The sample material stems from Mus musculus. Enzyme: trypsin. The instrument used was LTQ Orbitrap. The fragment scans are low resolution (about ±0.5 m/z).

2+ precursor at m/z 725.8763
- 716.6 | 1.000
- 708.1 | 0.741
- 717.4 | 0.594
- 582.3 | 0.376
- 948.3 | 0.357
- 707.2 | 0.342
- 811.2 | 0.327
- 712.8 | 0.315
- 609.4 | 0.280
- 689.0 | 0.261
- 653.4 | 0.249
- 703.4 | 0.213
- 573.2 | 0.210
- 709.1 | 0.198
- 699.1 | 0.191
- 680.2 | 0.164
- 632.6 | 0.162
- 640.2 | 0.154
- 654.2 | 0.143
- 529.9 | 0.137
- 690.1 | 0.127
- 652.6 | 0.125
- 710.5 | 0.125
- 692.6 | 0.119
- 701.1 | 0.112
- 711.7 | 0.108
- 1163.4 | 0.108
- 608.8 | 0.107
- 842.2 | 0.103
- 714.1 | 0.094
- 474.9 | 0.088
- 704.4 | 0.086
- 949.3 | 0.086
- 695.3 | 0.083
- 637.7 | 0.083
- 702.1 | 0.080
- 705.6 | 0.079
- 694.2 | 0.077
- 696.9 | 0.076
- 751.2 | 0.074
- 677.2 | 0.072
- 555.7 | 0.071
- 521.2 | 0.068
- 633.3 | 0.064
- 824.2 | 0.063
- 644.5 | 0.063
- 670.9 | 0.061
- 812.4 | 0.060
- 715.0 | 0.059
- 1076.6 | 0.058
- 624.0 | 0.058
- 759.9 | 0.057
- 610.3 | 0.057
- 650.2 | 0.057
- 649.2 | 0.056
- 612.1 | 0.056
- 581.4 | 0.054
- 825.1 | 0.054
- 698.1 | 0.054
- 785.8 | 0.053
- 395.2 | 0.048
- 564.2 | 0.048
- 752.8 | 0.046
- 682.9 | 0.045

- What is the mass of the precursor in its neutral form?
  (m/z − 1.00728) × 2 = 1449.738 Da.

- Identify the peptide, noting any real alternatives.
    WTSQHSDTLTLR(+6.02)	99%

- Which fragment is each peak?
  395.2 = y3, 474.9 = y8²⁺, 529.9 = y9-H2O²⁺, 582.3 = y10²⁺, 609.4 = y5, 610.3 = y5 M+1, 612.1 = a5, 640.2 = b5, 716.6 = precursor-H2O²⁺, 811.2 = y7, 812.4 = y7 M+1, 824.2 = b7-H2O, 842.2 = b7, 948.3 = y8, 949.3 = y8 M+1, 1076.6 = y9, 1163.4 = y10